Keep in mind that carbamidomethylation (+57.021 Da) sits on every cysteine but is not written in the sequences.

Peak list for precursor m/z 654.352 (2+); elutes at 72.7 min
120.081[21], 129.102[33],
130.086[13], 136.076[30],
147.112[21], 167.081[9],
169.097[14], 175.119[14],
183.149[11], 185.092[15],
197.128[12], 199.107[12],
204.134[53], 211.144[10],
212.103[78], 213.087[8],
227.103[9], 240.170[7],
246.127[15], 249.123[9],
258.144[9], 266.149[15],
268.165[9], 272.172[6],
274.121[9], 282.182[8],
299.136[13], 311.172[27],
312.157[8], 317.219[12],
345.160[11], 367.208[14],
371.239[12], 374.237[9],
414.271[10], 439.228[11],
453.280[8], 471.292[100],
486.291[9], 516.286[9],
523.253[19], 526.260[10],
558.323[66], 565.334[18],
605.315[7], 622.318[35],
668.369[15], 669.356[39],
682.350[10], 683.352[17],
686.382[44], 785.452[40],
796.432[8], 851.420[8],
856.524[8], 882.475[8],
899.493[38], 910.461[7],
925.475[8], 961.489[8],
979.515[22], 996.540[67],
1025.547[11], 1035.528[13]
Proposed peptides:
#1 [Gln->pyro-Glu]-QLSPNVQSPGIGK - firm, 99%
Chemical formula: C57H94N16O19; Calculated monoisotopic mass: 1306.6881 Da; Intensity explained: 67%; Cleavages seen: 10 of 12; Source protein: Uncharacterized protein (g.30738, A0A1B6GQB2)
Peak assignments:
129.10 → y1-H2O
130.09 → y1-NH3
147.11 → y1
167.08 → int(SP-H2O)
185.09 → int(SP)
197.13 → a2
204.13 → y2
212.10 → int(PN)
268.17 → int(PGI)
299.14 → int(SPN)
311.17 → int(PNV)
312.16 → b3
317.22 → y3
374.24 → y4
439.23 → int(PNVQ)
471.29 → y5
523.25 → b5
526.26 → int(PNVQS)
558.32 → y6
622.32 → b6
668.37 → y7-H2O
669.36 → y7-NH3
686.38 → y7
785.45 → y8
882.48 → y9-NH3
899.49 → y9
979.52 → y10-NH3
996.54 → y10

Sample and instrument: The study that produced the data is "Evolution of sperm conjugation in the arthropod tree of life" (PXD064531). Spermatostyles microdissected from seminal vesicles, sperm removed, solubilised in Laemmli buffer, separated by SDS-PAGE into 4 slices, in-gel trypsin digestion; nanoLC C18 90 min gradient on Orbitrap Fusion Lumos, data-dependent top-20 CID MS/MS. The sample: organism: Cuerna striata; material: spermatostyles (pooled from several males); extract: SDS-PAGE gel slice, in-gel tryptic digest; fraction: gel slice 2. Protease: trypsin. Analysis was carried out on Orbitrap Fusion Lumos.